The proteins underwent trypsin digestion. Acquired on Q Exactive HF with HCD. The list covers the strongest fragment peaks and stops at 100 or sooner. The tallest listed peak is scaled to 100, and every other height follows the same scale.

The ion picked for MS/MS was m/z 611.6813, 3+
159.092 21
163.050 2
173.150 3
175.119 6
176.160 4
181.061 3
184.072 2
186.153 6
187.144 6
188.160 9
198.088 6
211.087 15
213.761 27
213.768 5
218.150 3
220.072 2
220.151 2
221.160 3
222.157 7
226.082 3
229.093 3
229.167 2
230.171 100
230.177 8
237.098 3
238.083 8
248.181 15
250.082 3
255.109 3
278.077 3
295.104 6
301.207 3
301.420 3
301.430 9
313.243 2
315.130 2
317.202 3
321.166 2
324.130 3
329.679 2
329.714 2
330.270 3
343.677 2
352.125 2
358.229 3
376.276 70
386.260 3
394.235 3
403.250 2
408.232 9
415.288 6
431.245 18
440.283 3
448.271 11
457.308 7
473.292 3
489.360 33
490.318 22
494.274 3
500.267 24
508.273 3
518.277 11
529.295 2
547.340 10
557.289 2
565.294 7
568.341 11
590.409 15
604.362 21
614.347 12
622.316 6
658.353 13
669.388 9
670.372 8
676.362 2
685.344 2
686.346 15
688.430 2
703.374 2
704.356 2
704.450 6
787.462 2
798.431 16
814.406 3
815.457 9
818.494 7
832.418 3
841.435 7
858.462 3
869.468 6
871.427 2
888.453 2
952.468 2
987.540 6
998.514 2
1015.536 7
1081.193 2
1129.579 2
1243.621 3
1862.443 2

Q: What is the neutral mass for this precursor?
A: 1832.022 Da, from (m/z − 1.00728) × 3.

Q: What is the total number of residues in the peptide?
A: The peptide is 12 residues long.

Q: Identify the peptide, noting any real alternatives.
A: [+229.1629]-ARQTEAENNTLK[+229.1629] 99%

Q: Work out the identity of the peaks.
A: 220.151 b2-H2O(2+), 230.171 intact tag, 301.207 b1, 315.130 int(AEN), 376.276 y1, 408.232 b5(2+), 440.283 b2-NH3, 457.308 b2, 489.360 y2, 508.273 b7(2+), 565.294 b8(2+), 568.341 b3-NH3, 590.409 y3, 622.316 b9(2+), 669.388 b4-NH3, 704.450 y4, 787.462 a5, 798.431 b5-NH3, 815.457 b5, 818.494 y5, 869.468 b6-NH3, 987.540 a7, 998.514 b7-NH3, 1015.536 b7, 1129.579 b8, 1243.621 b9

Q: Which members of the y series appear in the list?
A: y1, y2, y3, y4 and y5.

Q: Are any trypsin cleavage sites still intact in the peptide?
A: 1 (after R2).

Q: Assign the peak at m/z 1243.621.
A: You are looking at b9 at m/z 1243.621, which corresponds to the first 9 residues (ARQTEAENN), charge 1+.

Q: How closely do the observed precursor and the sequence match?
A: Calculated m/z: 611.6792; error: +3.4 ppm.